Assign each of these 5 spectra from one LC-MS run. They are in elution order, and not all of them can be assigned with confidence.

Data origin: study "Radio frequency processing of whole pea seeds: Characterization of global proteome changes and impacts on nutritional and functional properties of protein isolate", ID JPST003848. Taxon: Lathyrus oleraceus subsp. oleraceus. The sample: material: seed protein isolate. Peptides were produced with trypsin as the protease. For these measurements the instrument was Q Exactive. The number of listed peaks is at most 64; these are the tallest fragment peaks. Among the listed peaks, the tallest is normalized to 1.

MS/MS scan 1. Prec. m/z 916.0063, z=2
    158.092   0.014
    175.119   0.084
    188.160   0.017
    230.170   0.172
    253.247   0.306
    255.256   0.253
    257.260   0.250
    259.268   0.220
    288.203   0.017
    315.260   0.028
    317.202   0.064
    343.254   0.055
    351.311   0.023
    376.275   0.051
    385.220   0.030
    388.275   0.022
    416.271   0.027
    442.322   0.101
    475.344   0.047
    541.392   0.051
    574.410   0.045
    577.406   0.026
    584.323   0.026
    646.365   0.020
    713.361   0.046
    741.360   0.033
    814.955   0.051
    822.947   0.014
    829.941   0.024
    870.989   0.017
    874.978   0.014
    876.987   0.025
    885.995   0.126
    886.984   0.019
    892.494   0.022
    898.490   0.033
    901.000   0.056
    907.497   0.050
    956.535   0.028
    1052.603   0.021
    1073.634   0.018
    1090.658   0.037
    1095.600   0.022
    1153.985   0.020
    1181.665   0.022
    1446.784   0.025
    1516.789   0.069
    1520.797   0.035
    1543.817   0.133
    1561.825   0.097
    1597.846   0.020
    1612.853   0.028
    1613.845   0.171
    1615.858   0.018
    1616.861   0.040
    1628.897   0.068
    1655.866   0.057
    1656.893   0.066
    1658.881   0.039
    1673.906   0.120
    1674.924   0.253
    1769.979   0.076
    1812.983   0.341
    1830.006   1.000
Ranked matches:
* [TMT6plex]-SVSSESK[TMT6plex]PFNLR plus a sodium ion in place of a proton (+21.982 Da), site not determined (40%)
Peak labels:
    158.092   0.014 = y1-NH3
    175.119   0.084 = y1
    188.160   0.017 = ?
    230.170   0.172 = cleaved tag
    253.247   0.306 = ?
    255.256   0.253 = ?
    257.260   0.250 = ?
    259.268   0.220 = ?
    288.203   0.017 = y2
    315.260   0.028 = ?
    317.202   0.064 = b1
    343.254   0.055 = ?
    351.311   0.023 = ?
    376.275   0.051 = ?
    385.220   0.030 = y3-NH3
    388.275   0.022 = a2
    416.271   0.027 = b2
    442.322   0.101 = ?
    475.344   0.047 = ?
    541.392   0.051 = ?
    574.410   0.045 = ?
    577.406   0.026 = ?
    584.323   0.026 = b7-H2O++
    646.365   0.020 = y5
    713.361   0.046 = a5
    741.360   0.033 = b5
    814.955   0.051 = ?
    822.947   0.014 = ?
    829.941   0.024 = ?
    870.989   0.017 = ?
    874.978   0.014 = ?
    876.987   0.025 = ?
    885.995   0.126 = ?
    886.984   0.019 = ?
    892.494   0.022 = ?
    898.490   0.033 = ?
    901.000   0.056 = ?
    907.497   0.050 = p-NH3++
    956.535   0.028 = ?
    1052.603   0.021 = ?
    1073.634   0.018 = y7-NH3
    1090.658   0.037 = y7
    1095.600   0.022 = ?
    1153.985   0.020 = ?
    1181.665   0.022 = ?
    1446.784   0.025 = ?
    1516.789   0.069 = ?
    1520.797   0.035 = ?
    1543.817   0.133 = b10
    1561.825   0.097 = ?
    1597.846   0.020 = ?
    1612.853   0.028 = ?
    1613.845   0.171 = ?
    1615.858   0.018 = ?
    1616.861   0.040 = ?
    1628.897   0.068 = a11
    1655.866   0.057 = ?
    1656.893   0.066 = b11
    1658.881   0.039 = ?
    1673.906   0.120 = ?
    1674.924   0.253 = ?
    1769.979   0.076 = ?
    1812.983   0.341 = ?
    1830.006   1.000 = ?

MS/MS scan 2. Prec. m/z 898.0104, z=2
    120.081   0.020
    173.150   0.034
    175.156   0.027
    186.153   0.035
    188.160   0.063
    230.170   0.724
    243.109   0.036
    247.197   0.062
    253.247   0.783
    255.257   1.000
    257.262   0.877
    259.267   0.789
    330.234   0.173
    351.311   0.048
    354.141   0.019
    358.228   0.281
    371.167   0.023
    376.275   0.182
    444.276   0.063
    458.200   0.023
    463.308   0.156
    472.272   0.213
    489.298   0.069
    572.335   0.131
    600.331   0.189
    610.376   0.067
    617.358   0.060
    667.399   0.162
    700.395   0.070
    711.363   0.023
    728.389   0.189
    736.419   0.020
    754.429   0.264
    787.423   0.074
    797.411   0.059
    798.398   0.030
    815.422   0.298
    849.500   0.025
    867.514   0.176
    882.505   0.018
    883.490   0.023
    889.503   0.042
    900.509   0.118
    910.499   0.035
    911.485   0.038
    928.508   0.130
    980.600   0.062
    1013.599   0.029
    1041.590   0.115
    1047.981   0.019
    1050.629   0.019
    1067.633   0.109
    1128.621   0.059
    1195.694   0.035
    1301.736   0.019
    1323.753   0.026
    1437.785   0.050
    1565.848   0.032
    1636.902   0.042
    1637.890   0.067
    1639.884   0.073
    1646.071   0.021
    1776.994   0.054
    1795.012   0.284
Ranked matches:
* [TMT6plex]-QNQQSILSGFSK[TMT6plex] (99%)
Share of listed intensity explained: 53% | Order taken from the database: none
Peak labels:
    120.081   0.020 = imm(F)
    173.150   0.034 = ?
    175.156   0.027 = ?
    186.153   0.035 = ?
    188.160   0.063 = ?
    230.170   0.724 = cleaved tag
    243.109   0.036 = ?
    247.197   0.062 = ?
    253.247   0.783 = ?
    255.257   1.000 = ?
    257.262   0.877 = ?
    259.267   0.789 = ?
    330.234   0.173 = a1
    351.311   0.048 = ?
    354.141   0.019 = ?
    358.228   0.281 = b1
    371.167   0.023 = int. NQQ
    376.275   0.182 = y1
    444.276   0.063 = a2
    458.200   0.023 = int. NQQS
    463.308   0.156 = y2
    472.272   0.213 = b2
    489.298   0.069 = ?
    572.335   0.131 = a3
    600.331   0.189 = b3
    610.376   0.067 = y3
    617.358   0.060 = ?
    667.399   0.162 = y4
    700.395   0.070 = a4
    711.363   0.023 = b4-NH3
    728.389   0.189 = b4
    736.419   0.020 = y5-H2O
    754.429   0.264 = y5
    787.423   0.074 = a5
    797.411   0.059 = b5-H2O
    798.398   0.030 = b5-NH3
    815.422   0.298 = b5
    849.500   0.025 = y6-H2O
    867.514   0.176 = y6
    882.505   0.018 = ?
    883.490   0.023 = ?
    889.503   0.042 = p-NH3++
    900.509   0.118 = a6
    910.499   0.035 = b6-H2O
    911.485   0.038 = b6-NH3
    928.508   0.130 = b6
    980.600   0.062 = y7
    1013.599   0.029 = a7
    1041.590   0.115 = b7
    1047.981   0.019 = ?
    1050.629   0.019 = ?
    1067.633   0.109 = y8
    1128.621   0.059 = b8
    1195.694   0.035 = y9
    1301.736   0.019 = ?
    1323.753   0.026 = y10
    1437.785   0.050 = y11
    1565.848   0.032 = ?
    1636.902   0.042 = ?
    1637.890   0.067 = ?
    1639.884   0.073 = ?
    1646.071   0.021 = ?
    1776.994   0.054 = ?
    1795.012   0.284 = p

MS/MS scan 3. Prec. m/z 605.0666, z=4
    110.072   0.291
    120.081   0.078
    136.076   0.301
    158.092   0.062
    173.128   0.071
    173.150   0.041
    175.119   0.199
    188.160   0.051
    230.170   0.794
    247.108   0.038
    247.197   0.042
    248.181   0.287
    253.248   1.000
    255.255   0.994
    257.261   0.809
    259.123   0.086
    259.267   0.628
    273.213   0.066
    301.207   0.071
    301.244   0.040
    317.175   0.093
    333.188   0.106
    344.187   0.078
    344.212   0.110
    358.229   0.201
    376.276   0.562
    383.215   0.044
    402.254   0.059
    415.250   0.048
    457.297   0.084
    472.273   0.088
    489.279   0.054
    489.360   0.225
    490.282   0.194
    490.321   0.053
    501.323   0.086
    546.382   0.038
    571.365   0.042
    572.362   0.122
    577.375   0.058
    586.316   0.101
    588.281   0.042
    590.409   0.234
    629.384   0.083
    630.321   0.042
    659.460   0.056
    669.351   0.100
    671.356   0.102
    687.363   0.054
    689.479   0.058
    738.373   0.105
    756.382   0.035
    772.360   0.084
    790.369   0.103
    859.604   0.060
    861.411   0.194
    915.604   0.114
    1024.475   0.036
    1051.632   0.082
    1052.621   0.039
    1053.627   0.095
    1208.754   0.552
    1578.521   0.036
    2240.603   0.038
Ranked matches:
* [TMT6plex]-ATVAGWTASHYATQLT[Dehydrated]VDGTR (15%)
* [TMT6plex]-ATVAGWTASHYATQLTVD[Dehydrated]GTR (15%)
Peak labels (first sequence):
    110.072   0.291 = imm(H)
    120.081   0.078 = ?
    136.076   0.301 = imm(Y)
    158.092   0.062 = y1-NH3
    173.128   0.071 = ?
    173.150   0.041 = ?
    175.119   0.199 = y1
    188.160   0.051 = ?
    230.170   0.794 = cleaved tag
    247.108   0.038 = ?
    247.197   0.042 = ?
    248.181   0.287 = ?
    253.248   1.000 = ?
    255.255   0.994 = ?
    257.261   0.809 = ?
    259.123   0.086 = ?
    259.267   0.628 = ?
    273.213   0.066 = a1
    301.207   0.071 = b1
    301.244   0.040 = ?
    317.175   0.093 = ?
    333.188   0.106 = y3
    344.187   0.078 = ?
    344.212   0.110 = ?
    358.229   0.201 = ?
    376.276   0.562 = ?
    383.215   0.044 = ?
    402.254   0.059 = b2
    415.250   0.048 = ?
    457.297   0.084 = ?
    472.273   0.088 = ?
    489.279   0.054 = ?
    489.360   0.225 = ?
    490.282   0.194 = ?
    490.321   0.053 = ?
    501.323   0.086 = b3
    546.382   0.038 = ?
    571.365   0.042 = ?
    572.362   0.122 = b4
    577.375   0.058 = ?
    586.316   0.101 = ?
    588.281   0.042 = ?
    590.409   0.234 = ?
    629.384   0.083 = b5
    630.321   0.042 = y6
    659.460   0.056 = ?
    669.351   0.100 = ?
    671.356   0.102 = ?
    687.363   0.054 = ?
    689.479   0.058 = ?
    738.373   0.105 = ?
    756.382   0.035 = ?
    772.360   0.084 = ?
    790.369   0.103 = ?
    859.604   0.060 = ?
    861.411   0.194 = ?
    915.604   0.114 = ?
    1024.475   0.036 = ?
    1051.632   0.082 = ?
    1052.621   0.039 = ?
    1053.627   0.095 = ?
    1208.754   0.552 = ?
    1578.521   0.036 = ?
    2240.603   0.038 = ?

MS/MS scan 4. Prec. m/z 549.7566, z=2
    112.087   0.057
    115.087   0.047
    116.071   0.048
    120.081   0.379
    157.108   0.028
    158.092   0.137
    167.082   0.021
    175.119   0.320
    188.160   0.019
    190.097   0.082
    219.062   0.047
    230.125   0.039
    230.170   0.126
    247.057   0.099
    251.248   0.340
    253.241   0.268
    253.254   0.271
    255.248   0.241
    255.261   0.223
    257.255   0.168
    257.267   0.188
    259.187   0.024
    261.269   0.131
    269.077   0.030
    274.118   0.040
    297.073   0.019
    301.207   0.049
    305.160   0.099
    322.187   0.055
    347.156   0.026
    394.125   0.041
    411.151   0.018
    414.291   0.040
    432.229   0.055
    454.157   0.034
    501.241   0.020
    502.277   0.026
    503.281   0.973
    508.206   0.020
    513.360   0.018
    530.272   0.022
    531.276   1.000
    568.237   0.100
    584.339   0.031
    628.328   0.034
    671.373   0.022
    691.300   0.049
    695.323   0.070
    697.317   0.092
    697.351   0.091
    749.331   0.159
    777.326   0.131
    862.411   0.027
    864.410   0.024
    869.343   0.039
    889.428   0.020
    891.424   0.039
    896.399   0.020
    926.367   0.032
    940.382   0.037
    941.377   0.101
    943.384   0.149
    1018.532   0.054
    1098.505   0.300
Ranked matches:
* [+229.1629]-N[-17.0265]GFPC[+45.9877]FR (40%)
Peak labels:
    112.087   0.057 = imm(R-NH3)
    115.087   0.047 = ?
    116.071   0.048 = ?
    120.081   0.379 = imm(F)
    157.108   0.028 = y1-H2O
    158.092   0.137 = y1-NH3
    167.082   0.021 = ?
    175.119   0.320 = y1
    188.160   0.019 = ?
    190.097   0.082 = ?
    219.062   0.047 = int. PC[+45.9877]-CO
    230.125   0.039 = ?
    230.170   0.126 = cleaved tag
    247.057   0.099 = int. PC[+45.9877]
    251.248   0.340 = ?
    253.241   0.268 = ?
    253.254   0.271 = ?
    255.248   0.241 = ?
    255.261   0.223 = ?
    257.255   0.168 = ?
    257.267   0.188 = ?
    259.187   0.024 = ?
    261.269   0.131 = ?
    269.077   0.030 = int. C[+45.9877]F-CO
    274.118   0.040 = ?
    297.073   0.019 = int. C[+45.9877]F
    301.207   0.049 = ?
    305.160   0.099 = y2-NH3
    322.187   0.055 = y2
    347.156   0.026 = ?
    394.125   0.041 = int. FPC[+45.9877]
    411.151   0.018 = ?
    414.291   0.040 = ?
    432.229   0.055 = ?
    454.157   0.034 = y3-NH3
    501.241   0.020 = ?
    502.277   0.026 = ?
    503.281   0.973 = a3
    508.206   0.020 = ?
    513.360   0.018 = ?
    530.272   0.022 = ?
    531.276   1.000 = b3
    568.237   0.100 = y4
    584.339   0.031 = ?
    628.328   0.034 = b4
    671.373   0.022 = ?
    691.300   0.049 = ?
    695.323   0.070 = ?
    697.317   0.092 = ?
    697.351   0.091 = ?
    749.331   0.159 = a5
    777.326   0.131 = b5
    862.411   0.027 = ?
    864.410   0.024 = ?
    869.343   0.039 = ?
    889.428   0.020 = ?
    891.424   0.039 = ?
    896.399   0.020 = ?
    926.367   0.032 = ?
    940.382   0.037 = ?
    941.377   0.101 = ?
    943.384   0.149 = ?
    1018.532   0.054 = ?
    1098.505   0.300 = p

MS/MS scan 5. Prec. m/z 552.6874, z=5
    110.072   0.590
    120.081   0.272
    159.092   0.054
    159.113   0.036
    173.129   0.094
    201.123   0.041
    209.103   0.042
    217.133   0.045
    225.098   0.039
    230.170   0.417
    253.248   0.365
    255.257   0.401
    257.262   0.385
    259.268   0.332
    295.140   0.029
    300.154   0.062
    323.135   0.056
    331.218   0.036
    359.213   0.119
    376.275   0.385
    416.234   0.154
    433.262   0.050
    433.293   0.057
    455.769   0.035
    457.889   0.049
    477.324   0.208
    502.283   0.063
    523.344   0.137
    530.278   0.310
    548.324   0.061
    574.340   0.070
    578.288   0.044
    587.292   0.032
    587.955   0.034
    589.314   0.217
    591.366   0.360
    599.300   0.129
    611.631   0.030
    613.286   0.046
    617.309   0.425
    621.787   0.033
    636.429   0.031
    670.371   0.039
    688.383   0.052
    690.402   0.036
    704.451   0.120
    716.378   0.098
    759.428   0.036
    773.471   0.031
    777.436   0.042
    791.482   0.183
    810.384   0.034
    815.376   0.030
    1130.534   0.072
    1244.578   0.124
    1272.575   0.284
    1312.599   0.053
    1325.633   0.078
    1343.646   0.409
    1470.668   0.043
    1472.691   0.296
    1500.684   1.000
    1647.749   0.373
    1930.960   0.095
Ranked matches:
* [TMT6plex]-EGNSVLSGFNVEFLAHSLNTK[TMT6plex], carrying a calcium ion in place of two protons (+37.947 Da) at an undetermined site (90%)
Peak labels:
    110.072   0.590 = imm(H)
    120.081   0.272 = imm(F)
    159.092   0.054 = ?
    159.113   0.036 = ?
    173.129   0.094 = int. LS-CO
    201.123   0.041 = int. LS
    209.103   0.042 = int. AH
    217.133   0.045 = ?
    225.098   0.039 = int. HS
    230.170   0.417 = cleaved tag
    253.248   0.365 = ?
    255.257   0.401 = ?
    257.262   0.385 = ?
    259.268   0.332 = ?
    295.140   0.029 = ?
    300.154   0.062 = ?
    323.135   0.056 = ?
    331.218   0.036 = a1
    359.213   0.119 = b1
    376.275   0.385 = y1
    416.234   0.154 = b2
    433.262   0.050 = ?
    433.293   0.057 = ?
    455.769   0.035 = y6-H2O++
    457.889   0.049 = ?
    477.324   0.208 = y2
    502.283   0.063 = a3
    523.344   0.137 = ?
    530.278   0.310 = b3
    548.324   0.061 = y8-NH3++
    574.340   0.070 = y3-NH3
    578.288   0.044 = ?
    587.292   0.032 = ?
    587.955   0.034 = ?
    589.314   0.217 = a4
    591.366   0.360 = y3
    599.300   0.129 = b4-H2O
    611.631   0.030 = ?
    613.286   0.046 = ?
    617.309   0.425 = b4
    621.787   0.033 = ?
    636.429   0.031 = ?
    670.371   0.039 = ?
    688.383   0.052 = a5
    690.402   0.036 = ?
    704.451   0.120 = y4
    716.378   0.098 = b5
    759.428   0.036 = ?
    773.471   0.031 = y5-H2O
    777.436   0.042 = ?
    791.482   0.183 = y5
    810.384   0.034 = ?
    815.376   0.030 = ?
    1130.534   0.072 = ?
    1244.578   0.124 = ?
    1272.575   0.284 = ?
    1312.599   0.053 = ?
    1325.633   0.078 = ?
    1343.646   0.409 = ?
    1470.668   0.043 = ?
    1472.691   0.296 = a12
    1500.684   1.000 = b12
    1647.749   0.373 = b13
    1930.960   0.095 = y15